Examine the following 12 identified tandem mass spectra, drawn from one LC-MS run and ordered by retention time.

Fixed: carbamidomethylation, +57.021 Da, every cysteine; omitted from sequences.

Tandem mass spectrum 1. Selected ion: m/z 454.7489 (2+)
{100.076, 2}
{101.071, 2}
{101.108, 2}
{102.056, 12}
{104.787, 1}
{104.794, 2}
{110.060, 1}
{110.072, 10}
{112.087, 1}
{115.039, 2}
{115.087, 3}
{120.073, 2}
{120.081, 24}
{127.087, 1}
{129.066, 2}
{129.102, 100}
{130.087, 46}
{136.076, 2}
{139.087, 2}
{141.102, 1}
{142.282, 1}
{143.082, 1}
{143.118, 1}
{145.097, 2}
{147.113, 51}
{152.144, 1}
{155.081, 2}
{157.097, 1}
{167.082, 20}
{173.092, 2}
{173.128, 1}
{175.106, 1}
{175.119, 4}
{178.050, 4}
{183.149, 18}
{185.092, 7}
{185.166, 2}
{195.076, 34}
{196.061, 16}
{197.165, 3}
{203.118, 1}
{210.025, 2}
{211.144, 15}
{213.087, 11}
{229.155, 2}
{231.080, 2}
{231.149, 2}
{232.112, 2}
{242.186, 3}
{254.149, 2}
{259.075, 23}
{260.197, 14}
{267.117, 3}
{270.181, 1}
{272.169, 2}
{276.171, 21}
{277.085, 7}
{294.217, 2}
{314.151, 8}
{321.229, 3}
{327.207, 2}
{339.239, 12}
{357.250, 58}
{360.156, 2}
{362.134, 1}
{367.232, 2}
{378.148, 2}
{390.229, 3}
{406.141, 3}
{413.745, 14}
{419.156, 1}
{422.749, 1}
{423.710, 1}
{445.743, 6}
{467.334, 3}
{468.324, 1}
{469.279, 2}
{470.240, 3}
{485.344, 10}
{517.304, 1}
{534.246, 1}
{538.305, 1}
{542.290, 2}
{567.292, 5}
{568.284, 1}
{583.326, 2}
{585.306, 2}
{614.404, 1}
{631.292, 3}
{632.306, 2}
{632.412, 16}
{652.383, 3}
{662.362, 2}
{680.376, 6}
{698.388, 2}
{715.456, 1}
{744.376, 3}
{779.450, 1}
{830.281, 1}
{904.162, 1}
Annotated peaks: {"y1": 147.11, "y2": 260.20, "y3": 357.25, "y4": 485.34, "y5": 632.41, "y6": 779.45, "y6++": 390.23, "b2": 277.09, "y1-H2O": 129.10, "y1-NH3": 130.09, "y2-H2O": 242.19, "y3-H2O": 339.24, "y4-H2O": 467.33, "b2-CH4SO": 213.09, "b2-H2O": 259.08, "b3-CH4SO": 360.16, "b3-H2O": 406.14, "b5-CH4SO": 585.31, "b5-H2O": 631.29, "b6-CH4SO": 698.39, "b6-H2O": 744.38, "a1": 102.06, "p-CH4SO++": 422.75, "p-H2O++": 445.74, "internal PL-CO": 183.15, "internal PL": 211.14, "internal FK": 276.17, "immonium K": 101.11, "immonium F": 120.08}
Peptide matches:
1. EM(+15.99)FKPLK: 0.99
Matched intensity: 67%
Bond coverage: 6 of 6
Neutral mass: 907.483 Da

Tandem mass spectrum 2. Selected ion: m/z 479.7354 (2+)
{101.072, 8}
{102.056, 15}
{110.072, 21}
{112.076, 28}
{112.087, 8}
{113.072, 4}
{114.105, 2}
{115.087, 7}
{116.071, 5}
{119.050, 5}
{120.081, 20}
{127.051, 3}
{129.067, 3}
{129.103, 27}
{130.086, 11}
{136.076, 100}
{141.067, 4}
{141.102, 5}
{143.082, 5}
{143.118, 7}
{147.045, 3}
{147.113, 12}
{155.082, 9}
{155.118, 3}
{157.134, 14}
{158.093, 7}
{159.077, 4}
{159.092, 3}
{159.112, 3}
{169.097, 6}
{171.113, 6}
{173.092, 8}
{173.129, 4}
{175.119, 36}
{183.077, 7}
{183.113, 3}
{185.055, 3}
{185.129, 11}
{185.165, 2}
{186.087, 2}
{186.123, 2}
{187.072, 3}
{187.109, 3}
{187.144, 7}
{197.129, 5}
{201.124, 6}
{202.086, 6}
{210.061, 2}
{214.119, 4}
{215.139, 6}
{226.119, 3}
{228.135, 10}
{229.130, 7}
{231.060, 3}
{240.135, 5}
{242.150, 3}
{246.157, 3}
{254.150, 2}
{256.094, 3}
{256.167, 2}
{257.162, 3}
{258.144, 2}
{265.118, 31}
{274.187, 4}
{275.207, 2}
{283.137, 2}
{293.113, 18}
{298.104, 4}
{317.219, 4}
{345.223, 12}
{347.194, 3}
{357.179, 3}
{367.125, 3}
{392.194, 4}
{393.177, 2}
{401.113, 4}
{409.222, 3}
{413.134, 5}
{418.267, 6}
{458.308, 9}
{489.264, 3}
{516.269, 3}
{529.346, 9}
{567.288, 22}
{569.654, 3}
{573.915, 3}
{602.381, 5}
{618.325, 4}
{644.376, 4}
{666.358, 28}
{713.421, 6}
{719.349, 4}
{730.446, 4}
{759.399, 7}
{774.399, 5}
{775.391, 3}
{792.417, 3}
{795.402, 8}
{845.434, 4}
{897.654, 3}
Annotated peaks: {"y1": 175.12, "y2": 246.16, "y3": 409.22, "y5": 567.29, "y6": 666.36, "y7": 795.40, "b2": 293.11, "y1-NH3": 158.09, "y2-NH3": 229.13, "y3-NH3": 392.19, "a2": 265.12, "internal VSA-H2O": 240.14, "internal VSA": 258.14, "internal SAYA": 393.18, "immonium E": 102.06, "immonium R-NH3": 112.09, "immonium Y": 136.08}
Peptide matches:
1. YEVSAYAR: 0.99
Matched intensity: 39%
Bond coverage: 6 of 7
Neutral mass: 957.456 Da
Likely interfering peptide: IADGLAAAEK (2+, m/z 479.76): y1 147.11, b2 185.13, y3 347.19, b4 357.18, y5 489.26, y8 774.40, y9 845.43

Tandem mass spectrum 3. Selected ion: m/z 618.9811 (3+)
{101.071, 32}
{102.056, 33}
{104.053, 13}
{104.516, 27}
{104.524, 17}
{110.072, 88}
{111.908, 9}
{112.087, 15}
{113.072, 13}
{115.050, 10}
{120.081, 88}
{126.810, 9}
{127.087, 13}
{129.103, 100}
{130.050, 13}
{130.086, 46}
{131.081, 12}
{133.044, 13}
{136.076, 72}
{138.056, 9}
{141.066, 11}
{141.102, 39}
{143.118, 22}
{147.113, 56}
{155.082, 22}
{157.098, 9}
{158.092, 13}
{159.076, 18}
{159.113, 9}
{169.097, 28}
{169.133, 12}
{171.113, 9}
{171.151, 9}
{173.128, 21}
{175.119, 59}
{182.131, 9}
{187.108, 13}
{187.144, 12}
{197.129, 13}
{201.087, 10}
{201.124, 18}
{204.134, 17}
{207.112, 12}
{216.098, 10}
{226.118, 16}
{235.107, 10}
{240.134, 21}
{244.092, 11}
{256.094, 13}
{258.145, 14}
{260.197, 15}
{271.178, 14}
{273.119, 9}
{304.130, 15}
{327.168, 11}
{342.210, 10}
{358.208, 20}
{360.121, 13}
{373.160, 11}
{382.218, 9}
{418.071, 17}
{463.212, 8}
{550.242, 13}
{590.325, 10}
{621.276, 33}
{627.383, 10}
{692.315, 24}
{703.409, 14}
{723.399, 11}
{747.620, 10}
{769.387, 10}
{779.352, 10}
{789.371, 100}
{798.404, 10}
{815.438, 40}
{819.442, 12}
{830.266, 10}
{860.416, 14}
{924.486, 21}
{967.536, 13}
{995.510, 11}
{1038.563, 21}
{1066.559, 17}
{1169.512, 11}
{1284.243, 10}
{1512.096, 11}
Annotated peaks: {"y1": 175.12, "y4": 463.21, "y5": 550.24, "y6": 621.28, "y7": 692.32, "y8": 789.37, "y9": 860.42, "b8": 924.49, "b9": 995.51, "b10": 1066.56, "y1-NH3": 158.09, "a2": 201.12, "a9": 967.54, "a10": 1038.56, "immonium Q": 101.07, "immonium R-NH3": 112.09, "immonium C(cam)": 133.04}
Peptide matches:
1. LDRPQLSNAAPAASGCAR: 0.90
Matched intensity: 24%
Bond coverage: 8 of 17
Neutral mass: 1853.921 Da

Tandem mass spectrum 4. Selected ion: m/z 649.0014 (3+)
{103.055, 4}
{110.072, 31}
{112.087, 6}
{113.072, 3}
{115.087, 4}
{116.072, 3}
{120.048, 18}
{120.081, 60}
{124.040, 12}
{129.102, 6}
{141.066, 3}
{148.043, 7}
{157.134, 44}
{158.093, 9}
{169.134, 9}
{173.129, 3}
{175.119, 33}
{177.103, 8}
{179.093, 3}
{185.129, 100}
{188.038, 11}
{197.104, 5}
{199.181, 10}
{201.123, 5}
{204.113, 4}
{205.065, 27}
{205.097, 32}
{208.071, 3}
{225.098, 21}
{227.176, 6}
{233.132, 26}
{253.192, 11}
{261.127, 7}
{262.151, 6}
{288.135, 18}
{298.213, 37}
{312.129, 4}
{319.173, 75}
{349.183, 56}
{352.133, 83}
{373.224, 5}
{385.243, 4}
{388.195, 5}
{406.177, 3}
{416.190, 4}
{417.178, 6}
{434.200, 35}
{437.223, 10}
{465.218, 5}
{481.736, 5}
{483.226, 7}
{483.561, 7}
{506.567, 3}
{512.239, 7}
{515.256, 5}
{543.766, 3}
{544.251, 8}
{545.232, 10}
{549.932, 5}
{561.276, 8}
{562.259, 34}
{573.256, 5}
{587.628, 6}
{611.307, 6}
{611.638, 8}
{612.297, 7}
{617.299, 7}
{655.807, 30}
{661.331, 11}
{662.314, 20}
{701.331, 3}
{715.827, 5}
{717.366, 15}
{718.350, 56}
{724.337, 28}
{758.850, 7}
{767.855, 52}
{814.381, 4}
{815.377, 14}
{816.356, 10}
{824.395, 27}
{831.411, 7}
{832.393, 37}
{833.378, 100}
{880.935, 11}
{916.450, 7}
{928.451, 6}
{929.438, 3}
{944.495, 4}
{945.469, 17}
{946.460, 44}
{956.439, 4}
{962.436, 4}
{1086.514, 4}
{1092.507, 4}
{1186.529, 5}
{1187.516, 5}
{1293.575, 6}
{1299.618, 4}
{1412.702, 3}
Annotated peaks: {"y1": 175.12, "y2": 262.15, "y3": 349.18, "y6": 662.31, "y9++": 481.74, "y11++": 612.30, "y12++": 655.81, "y13++": 724.34, "y14++": 767.86, "y15++": 824.40, "y15+++": 549.93, "y16++": 880.94, "y16+++": 587.63, "y17++": 916.45, "y17+++": 611.31, "b2": 185.13, "b3": 298.21, "y1-NH3": 158.09, "y10-NH3": 1092.51, "y12-NH3": 1293.58, "y13-NH3++": 715.83, "y14-H2O++": 758.85, "a2": 157.13, "internal SHS": 312.13, "internal ALLS": 385.24, "immonium H": 110.07, "immonium R-NH3": 112.09, "immonium F": 120.08, "y17+++ isotope": 611.64}
Peptide matches:
1. IALLSHSNFGSRPTDSSR: 0.99
Matched intensity: 39%
Bond coverage: 12 of 17
Neutral mass: 1943.982 Da

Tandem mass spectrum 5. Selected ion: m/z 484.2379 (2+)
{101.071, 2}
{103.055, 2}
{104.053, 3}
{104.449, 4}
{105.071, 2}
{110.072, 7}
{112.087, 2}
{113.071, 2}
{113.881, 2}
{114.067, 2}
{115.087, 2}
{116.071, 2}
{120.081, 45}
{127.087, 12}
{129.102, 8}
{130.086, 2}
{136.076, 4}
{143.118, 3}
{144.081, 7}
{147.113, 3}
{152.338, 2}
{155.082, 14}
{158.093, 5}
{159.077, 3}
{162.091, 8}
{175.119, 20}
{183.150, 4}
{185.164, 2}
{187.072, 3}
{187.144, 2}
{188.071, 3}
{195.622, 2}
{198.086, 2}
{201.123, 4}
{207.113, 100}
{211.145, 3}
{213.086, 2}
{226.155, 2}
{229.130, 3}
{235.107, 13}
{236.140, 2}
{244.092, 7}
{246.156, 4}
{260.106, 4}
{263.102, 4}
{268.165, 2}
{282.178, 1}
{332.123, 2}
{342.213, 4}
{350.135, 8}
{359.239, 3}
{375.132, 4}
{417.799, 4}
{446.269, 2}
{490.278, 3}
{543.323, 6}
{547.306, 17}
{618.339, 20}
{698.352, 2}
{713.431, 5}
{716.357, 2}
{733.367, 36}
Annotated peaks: {"y1": 175.12, "y2": 246.16, "y3": 359.24, "y4": 490.28, "y5": 547.31, "y6": 618.34, "y7": 733.37, "b2": 235.11, "b3": 350.14, "y1-NH3": 158.09, "y2-NH3": 229.13, "y3-NH3": 342.21, "b3-H2O": 332.12, "a2": 207.11, "internal DA-CO": 159.08, "internal DA": 187.07, "internal DAG": 244.09, "internal AGM": 260.11, "internal FD": 263.10, "internal DAGM": 375.13, "immonium M": 104.05, "immonium R-NH3": 112.09, "immonium F": 120.08}
Peptide matches:
1. SFDAGMLAR: 0.99
Matched intensity: 69%
Bond coverage: 7 of 8
Neutral mass: 966.461 Da

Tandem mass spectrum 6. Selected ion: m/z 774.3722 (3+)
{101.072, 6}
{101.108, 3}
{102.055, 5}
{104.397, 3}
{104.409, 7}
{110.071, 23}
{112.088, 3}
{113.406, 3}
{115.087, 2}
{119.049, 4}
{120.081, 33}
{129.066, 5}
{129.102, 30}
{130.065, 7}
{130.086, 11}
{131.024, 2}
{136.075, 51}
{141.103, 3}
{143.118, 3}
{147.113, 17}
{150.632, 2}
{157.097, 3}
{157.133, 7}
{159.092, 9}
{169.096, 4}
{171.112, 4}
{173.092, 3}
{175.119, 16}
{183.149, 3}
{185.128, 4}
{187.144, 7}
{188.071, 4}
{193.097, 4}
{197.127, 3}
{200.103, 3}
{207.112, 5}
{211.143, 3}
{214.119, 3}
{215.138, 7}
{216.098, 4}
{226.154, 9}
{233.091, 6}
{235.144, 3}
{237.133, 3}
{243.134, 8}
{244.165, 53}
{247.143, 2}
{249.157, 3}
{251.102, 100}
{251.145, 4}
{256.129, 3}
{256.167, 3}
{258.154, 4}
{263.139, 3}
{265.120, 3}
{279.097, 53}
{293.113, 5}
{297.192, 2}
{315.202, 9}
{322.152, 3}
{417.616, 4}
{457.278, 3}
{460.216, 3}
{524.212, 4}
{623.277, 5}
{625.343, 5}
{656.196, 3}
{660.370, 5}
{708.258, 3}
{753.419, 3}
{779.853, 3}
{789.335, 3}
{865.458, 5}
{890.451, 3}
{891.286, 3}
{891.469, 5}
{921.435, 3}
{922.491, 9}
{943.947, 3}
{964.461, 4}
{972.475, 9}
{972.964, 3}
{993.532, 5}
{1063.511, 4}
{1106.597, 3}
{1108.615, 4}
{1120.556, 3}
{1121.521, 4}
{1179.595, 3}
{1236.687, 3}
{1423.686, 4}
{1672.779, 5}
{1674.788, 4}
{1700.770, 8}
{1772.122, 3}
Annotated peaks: {"y1": 147.11, "y2": 244.17, "y3": 315.20, "y5": 457.28, "y8": 753.42, "y11": 1108.62, "y12": 1236.69, "y17++": 943.95, "y18++": 972.48, "b2": 279.10, "y1-H2O": 129.10, "y1-NH3": 130.09, "y2-H2O": 226.15, "y3-H2O": 297.19, "a2": 251.10, "internal PA-CO": 141.10, "internal VG": 157.10, "internal PA": 169.10, "internal QA": 200.10, "internal VGG": 214.12, "internal YV-CO": 235.14, "internal YV": 263.14, "immonium Q": 101.07, "immonium K": 101.11, "immonium E": 102.06, "immonium R-NH3": 112.09, "immonium Y": 136.08, "immonium W": 159.09}
Peptide matches:
1. DYVGGYDEWQAQRPAQAAAPK: 0.99
Matched intensity: 55%
Bond coverage: 10 of 20
Neutral mass: 2320.095 Da

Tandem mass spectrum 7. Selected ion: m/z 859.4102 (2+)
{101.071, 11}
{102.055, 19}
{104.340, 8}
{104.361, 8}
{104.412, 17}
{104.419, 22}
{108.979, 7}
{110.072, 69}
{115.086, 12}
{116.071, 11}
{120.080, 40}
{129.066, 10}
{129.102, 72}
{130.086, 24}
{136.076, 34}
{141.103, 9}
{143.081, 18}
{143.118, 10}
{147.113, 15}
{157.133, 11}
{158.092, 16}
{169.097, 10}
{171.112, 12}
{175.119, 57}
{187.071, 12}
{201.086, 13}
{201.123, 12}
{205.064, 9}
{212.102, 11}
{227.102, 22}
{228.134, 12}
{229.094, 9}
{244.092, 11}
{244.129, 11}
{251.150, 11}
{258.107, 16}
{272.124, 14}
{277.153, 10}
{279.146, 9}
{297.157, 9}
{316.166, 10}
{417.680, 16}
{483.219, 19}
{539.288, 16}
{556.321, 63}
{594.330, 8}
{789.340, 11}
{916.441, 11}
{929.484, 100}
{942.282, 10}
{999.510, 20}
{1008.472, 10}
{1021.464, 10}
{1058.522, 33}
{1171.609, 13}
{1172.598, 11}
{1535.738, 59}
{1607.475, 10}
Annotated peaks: {"y1": 175.12, "y5": 556.32, "y8": 929.48, "y9": 1058.52, "y10": 1171.61, "b2": 143.08, "b3": 272.12, "b8": 789.34, "y1-NH3": 158.09, "y5-NH3": 539.29, "b6-CH4SO": 483.22, "a2": 115.09, "a3": 244.13, "internal EAG": 258.11, "immonium Q": 101.07, "immonium E": 102.06, "immonium F": 120.08}
Peptide matches:
1. AAEAGM(+15.99)IEPFEPGQVR: 0.90
Matched intensity: 41%
Bond coverage: 7 of 15
Neutral mass: 1716.806 Da

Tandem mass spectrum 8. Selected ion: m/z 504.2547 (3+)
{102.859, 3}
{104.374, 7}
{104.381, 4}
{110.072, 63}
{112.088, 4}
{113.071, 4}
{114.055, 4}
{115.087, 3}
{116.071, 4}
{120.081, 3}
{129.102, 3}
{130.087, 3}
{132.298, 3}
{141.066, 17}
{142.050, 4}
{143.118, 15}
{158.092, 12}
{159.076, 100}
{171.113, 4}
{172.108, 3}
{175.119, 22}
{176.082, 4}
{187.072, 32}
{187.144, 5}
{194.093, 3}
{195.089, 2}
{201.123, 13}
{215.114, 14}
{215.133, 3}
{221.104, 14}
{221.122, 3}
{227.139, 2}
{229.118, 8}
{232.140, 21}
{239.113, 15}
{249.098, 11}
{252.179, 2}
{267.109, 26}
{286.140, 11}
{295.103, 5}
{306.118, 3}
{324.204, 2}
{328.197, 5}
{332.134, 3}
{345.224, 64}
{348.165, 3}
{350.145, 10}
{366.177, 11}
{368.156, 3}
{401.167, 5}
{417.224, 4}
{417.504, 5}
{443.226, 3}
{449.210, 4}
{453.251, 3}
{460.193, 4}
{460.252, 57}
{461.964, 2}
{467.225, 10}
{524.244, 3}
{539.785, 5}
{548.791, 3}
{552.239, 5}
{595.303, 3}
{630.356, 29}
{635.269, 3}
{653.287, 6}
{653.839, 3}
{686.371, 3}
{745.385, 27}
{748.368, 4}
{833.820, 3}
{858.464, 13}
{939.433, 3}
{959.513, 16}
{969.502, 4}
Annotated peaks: {"y1": 175.12, "y2": 232.14, "y3": 345.22, "y4": 460.25, "y6": 630.36, "y7": 745.39, "y8": 858.46, "y9": 959.51, "y10++": 548.79, "b2": 187.07, "b3": 286.14, "b5": 552.24, "b6": 653.29, "y1-NH3": 158.09, "y2-NH3": 215.11, "y3-NH3": 328.20, "y4-NH3": 443.23, "y10-H2O++": 539.79, "y12-H2O++": 653.84, "b7-H2O": 748.37, "a2": 159.08, "a5": 524.24, "internal AV-CO": 143.12, "internal AV": 171.11, "internal VE-CO": 201.12, "internal HT-H2O": 221.10, "internal VE": 229.12, "internal HT": 239.11, "internal EH-H2O": 249.10, "internal EH": 267.11, "internal VEH-H2O": 348.17, "internal EHT-H2O": 350.15, "internal VEH": 366.18, "internal EHT": 368.16, "internal DGLD": 401.17, "internal VEHT": 467.23, "immonium H": 110.07, "immonium R-NH3": 112.09}
Peptide matches:
1. DAVEHTIDGLDLGR: 0.99
Matched intensity: 83%
Bond coverage: 11 of 13
Neutral mass: 1509.742 Da

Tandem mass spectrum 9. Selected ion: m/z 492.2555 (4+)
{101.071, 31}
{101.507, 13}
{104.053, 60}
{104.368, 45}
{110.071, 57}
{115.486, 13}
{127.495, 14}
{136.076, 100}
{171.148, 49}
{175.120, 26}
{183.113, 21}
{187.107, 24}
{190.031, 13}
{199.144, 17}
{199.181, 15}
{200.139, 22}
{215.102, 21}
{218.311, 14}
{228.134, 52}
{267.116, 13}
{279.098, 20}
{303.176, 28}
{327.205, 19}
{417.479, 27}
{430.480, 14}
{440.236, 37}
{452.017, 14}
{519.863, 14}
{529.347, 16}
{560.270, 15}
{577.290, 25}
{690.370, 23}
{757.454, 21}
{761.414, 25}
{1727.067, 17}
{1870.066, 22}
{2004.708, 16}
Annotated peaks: {"y1": 175.12, "y3": 303.18, "y4": 440.24, "y5": 577.29, "y6": 690.37, "y7": 761.41, "b2": 199.14, "b3": 327.21, "y5-NH3": 560.27, "a2": 171.15, "internal DV-CO": 187.11, "internal VQ-CO": 200.14, "internal DV": 215.10, "internal VQ": 228.13, "internal YD": 279.10, "immonium Q": 101.07, "immonium M": 104.05, "immonium H": 110.07, "immonium Y": 136.08}
Peptide matches:
1. VVQVGDVMYDVALHHGAR: 0.90
Matched intensity: 67%
Bond coverage: 8 of 17
Neutral mass: 1964.993 Da

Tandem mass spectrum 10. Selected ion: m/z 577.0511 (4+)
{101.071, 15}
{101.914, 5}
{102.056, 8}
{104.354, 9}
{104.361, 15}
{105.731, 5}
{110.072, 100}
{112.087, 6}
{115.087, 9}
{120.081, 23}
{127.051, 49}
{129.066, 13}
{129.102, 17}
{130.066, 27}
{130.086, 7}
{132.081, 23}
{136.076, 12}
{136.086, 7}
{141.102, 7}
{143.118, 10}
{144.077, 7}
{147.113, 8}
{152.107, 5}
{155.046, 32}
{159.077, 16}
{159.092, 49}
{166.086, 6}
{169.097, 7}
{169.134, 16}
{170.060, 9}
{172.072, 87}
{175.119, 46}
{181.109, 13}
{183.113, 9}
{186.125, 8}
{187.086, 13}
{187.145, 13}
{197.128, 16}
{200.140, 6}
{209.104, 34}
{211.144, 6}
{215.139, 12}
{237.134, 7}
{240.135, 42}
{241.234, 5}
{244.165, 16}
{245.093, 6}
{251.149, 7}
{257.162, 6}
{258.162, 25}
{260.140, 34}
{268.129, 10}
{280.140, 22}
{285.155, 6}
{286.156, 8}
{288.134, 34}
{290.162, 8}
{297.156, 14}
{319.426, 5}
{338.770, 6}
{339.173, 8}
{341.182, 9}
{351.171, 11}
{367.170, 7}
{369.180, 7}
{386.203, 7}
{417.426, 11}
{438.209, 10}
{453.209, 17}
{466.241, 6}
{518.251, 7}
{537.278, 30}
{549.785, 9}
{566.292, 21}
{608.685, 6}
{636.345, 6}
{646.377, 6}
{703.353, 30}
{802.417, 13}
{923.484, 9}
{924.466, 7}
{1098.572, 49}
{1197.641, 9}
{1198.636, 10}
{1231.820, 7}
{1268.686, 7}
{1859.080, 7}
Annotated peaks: {"y1": 175.12, "y3": 453.21, "y4": 566.29, "y5": 703.35, "y6": 802.42, "y9": 1098.57, "y9++": 549.79, "y10": 1197.64, "y11": 1268.69, "b2": 172.07, "b3": 285.16, "b4": 386.20, "b2-NH3": 155.05, "b3-NH3": 268.13, "b4-NH3": 369.18, "a2": 144.08, "a3": 257.16, "internal AAH": 280.14, "internal PAQ": 297.16, "internal SAAH": 367.17, "immonium Q": 101.07, "immonium H": 110.07, "immonium R-NH3": 112.09, "immonium Y": 136.08, "immonium W": 159.09, "y10 isotope": 1198.64}
Peptide matches:
1. GNITWVSAAHAVPAQVHLYDR: 0.99
Matched intensity: 44%
Bond coverage: 11 of 20
Neutral mass: 2304.175 Da

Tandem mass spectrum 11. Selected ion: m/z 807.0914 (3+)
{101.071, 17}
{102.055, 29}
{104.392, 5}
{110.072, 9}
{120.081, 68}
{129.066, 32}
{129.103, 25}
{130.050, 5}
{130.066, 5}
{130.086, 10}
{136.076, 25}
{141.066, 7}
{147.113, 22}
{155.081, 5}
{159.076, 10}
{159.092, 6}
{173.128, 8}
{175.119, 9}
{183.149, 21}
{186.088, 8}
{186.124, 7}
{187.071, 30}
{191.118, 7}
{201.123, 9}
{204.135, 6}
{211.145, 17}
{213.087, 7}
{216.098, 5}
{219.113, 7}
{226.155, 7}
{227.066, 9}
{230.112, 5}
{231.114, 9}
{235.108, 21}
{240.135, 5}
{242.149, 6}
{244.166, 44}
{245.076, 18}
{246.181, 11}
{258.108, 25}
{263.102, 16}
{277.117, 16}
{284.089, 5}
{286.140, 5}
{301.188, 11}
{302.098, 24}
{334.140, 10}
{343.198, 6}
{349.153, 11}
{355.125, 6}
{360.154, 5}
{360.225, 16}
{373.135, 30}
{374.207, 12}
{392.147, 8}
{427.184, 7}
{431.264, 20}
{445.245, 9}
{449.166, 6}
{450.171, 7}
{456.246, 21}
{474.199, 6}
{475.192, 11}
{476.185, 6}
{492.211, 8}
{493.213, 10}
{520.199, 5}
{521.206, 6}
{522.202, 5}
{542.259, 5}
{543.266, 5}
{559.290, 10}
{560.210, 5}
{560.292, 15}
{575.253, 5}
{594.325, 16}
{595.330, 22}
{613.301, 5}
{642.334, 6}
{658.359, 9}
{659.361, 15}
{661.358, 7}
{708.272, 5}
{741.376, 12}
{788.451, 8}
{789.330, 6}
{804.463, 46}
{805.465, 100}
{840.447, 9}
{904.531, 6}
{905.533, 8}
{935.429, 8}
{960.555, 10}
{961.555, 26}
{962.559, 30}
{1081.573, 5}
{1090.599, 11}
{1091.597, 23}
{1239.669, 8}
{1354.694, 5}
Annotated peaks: {"y1": 147.11, "y2": 244.17, "y4": 456.25, "y5++": 286.14, "y7": 741.38, "y8": 840.45, "b11++": 613.30, "y1-H2O": 129.10, "y1-NH3": 130.09, "y2-H2O": 226.16, "immonium Q": 101.07, "immonium E": 102.06, "immonium H": 110.07, "immonium W": 159.09}
Peptide matches:
1. KLEHAWSASQSLLQVGLDPDPK: 0.90
Matched intensity: 16%
Bond coverage: 7 of 21
Neutral mass: 2418.252 Da

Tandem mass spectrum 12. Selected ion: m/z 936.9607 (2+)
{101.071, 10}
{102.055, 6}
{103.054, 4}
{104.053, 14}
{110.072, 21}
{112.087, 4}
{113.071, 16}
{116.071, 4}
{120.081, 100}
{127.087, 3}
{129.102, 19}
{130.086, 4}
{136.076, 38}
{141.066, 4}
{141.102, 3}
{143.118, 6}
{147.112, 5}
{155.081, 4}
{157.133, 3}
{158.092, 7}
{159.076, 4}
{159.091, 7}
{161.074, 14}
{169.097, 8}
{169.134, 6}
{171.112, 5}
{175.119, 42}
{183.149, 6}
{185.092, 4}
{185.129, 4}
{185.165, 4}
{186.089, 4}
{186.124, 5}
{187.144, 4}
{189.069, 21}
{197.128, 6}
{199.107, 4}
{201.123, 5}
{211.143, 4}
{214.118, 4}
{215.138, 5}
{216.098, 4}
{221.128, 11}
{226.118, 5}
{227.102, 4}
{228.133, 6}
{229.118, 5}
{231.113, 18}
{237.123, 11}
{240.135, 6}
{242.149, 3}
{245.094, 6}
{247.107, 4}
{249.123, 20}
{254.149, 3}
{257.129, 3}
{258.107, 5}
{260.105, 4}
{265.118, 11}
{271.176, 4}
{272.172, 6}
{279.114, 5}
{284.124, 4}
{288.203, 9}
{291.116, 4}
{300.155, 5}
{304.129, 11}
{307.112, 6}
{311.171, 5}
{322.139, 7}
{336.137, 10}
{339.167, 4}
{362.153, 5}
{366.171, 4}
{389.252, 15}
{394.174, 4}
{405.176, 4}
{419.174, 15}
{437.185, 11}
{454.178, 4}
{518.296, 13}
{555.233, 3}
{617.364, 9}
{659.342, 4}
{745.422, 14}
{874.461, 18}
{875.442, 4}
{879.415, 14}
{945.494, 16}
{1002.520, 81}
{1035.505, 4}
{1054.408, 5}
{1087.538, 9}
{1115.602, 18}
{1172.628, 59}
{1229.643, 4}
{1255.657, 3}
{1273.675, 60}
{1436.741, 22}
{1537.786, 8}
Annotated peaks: {"y1": 175.12, "y2": 288.20, "y3": 389.25, "y4": 518.30, "y5": 617.36, "y6": 745.42, "y7": 874.46, "y8": 945.49, "y9": 1002.52, "y10": 1115.60, "y11": 1172.63, "y12": 1273.68, "y13": 1436.74, "y14": 1537.79, "b2": 189.07, "b3": 336.14, "b4": 437.19, "y1-NH3": 158.09, "y2-NH3": 271.18, "y12-H2O": 1255.66, "b4-H2O": 419.17, "a2": 161.07, "internal TG-H2O": 141.07, "internal GL-CO": 143.12, "internal TG": 159.08, "internal GL": 171.11, "internal TL-CO": 187.14, "internal TL-H2O": 197.13, "internal VE-CO": 201.12, "internal TL": 215.14, "internal FT-CO": 221.13, "internal QV": 228.13, "internal VE": 229.12, "internal FT-H2O": 231.11, "internal TY-CO": 237.12, "internal LGA": 242.15, "internal TY-H2O": 247.11, "internal FT": 249.12, "internal EQ": 258.11, "internal TY": 265.12, "internal MF": 279.11, "internal YTG-H2O": 304.13, "internal YTG": 322.14, "immonium Q": 101.07, "immonium E": 102.06, "immonium M": 104.05, "immonium R-NH3": 112.09, "immonium F": 120.08, "immonium Y": 136.08}
Peptide matches:
1. GMFTYTGLGAEQVETLR: 0.99
Matched intensity: 74%
Bond coverage: 15 of 16
Neutral mass: 1871.907 Da

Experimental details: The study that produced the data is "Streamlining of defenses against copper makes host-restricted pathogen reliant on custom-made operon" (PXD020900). The analysed material came from Bordetella bronchiseptica. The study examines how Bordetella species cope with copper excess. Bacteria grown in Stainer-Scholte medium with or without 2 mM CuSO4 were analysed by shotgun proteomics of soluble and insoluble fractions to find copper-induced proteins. Recorded for this sample: material: cells; medium: Stainer-Scholte medium. Protease for the digest: trypsin. For these measurements the instrument was Q Exactive.